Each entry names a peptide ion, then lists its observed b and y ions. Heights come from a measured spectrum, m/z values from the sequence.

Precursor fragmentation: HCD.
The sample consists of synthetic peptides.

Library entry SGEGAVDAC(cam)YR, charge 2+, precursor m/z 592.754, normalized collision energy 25
<peaks>
  145.061 [180] (b2)
  175.119 [50] (y1)
  274.103 [260] (b3)
  331.125 [110] (b4)
  338.182 [60] (y2)
  392.176 [30] (y6++)
  402.162 [330] (b5)
  456.206 [60] (y8++)
  498.213 [130] (y3)
  501.230 [160] (b6)
  520.727 [80] (y9++)
  549.238 [30] (y10++)
  569.250 [300] (y4)
  616.257 [40] (b7)
  684.277 [1000] (y5)
  687.294 [20] (b8)
  783.345 [790] (y6)
  854.383 [180] (y7)
  911.404 [510] (y8)
  1040.447 [30] (y9)
</peaks>

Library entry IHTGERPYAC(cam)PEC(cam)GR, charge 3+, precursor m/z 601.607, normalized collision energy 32
<peaks>
  251.150 [210] (b2)
  352.198 [20] (b3)
  392.171 [30] (y3)
  618.266 [60] (y5)
  633.279 [30] (y10++)
  726.311 [240] (y12++)
  776.835 [1000] (y13++)
  778.297 [20] (y6)
  845.365 [60] (y14++)
  849.334 [20] (y7)
  1109.450 [50] (y9)
</peaks>

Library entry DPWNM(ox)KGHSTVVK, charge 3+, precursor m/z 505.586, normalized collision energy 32
<peaks>
  147.113 [1000] (y1)
  173.128 [36] (y3++)
  213.087 [382] (b2)
  246.181 [327] (y2)
  335.698 [109] (y6++)
  345.250 [55] (y3)
  364.208 [109] (y7++)
  399.166 [127] (b3)
  428.256 [91] (y8++)
  446.297 [55] (y4)
  491.714 [36] (b8++)
  501.774 [218] (y9++)
  513.209 [55] (b4)
  533.329 [255] (y5)
  535.230 [18] (b9++)
  558.795 [619] (y10++)
  585.753 [127] (b10++)
  635.288 [127] (b11++)
  651.835 [764] (y11++)
  670.388 [127] (y6)
  684.822 [18] (b12++)
  700.361 [146] (y12++)
  727.410 [273] (y7)
  855.505 [109] (y8)
  1002.540 [18] (y9)
  1116.583 [18] (y10)
</peaks>

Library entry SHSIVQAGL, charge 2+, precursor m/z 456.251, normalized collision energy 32
<peaks>
  132.102 [910] (y1)
  189.123 [1000] (y2)
  225.098 [580] (b2)
  260.160 [170] (y3)
  262.645 [80] (b5++)
  312.130 [550] (b3)
  326.674 [190] (b6++)
  362.193 [70] (b7++)
  388.219 [20] (y4)
  425.214 [650] (b4)
  524.283 [890] (b5)
  652.341 [580] (b6)
  723.378 [140] (b7)
  780.400 [160] (b8)
</peaks>

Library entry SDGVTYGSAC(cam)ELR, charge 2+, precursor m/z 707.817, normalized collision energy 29
<peaks>
  175.119 [50] (y1)
  203.066 [90] (b2)
  260.088 [500] (b3)
  288.203 [50] (y2)
  359.156 [150] (b4)
  417.246 [20] (y3)
  460.204 [110] (b5)
  478.219 [40] (y8++)
  528.743 [50] (y9++)
  577.276 [100] (y4)
  578.277 [20] (y10++)
  623.267 [30] (b6)
  648.313 [100] (y5)
  735.345 [160] (y6)
  792.367 [830] (y7)
  955.430 [580] (y8)
  1056.478 [1000] (y9)
  1155.546 [20] (y10)
  1212.568 [40] (y11)
</peaks>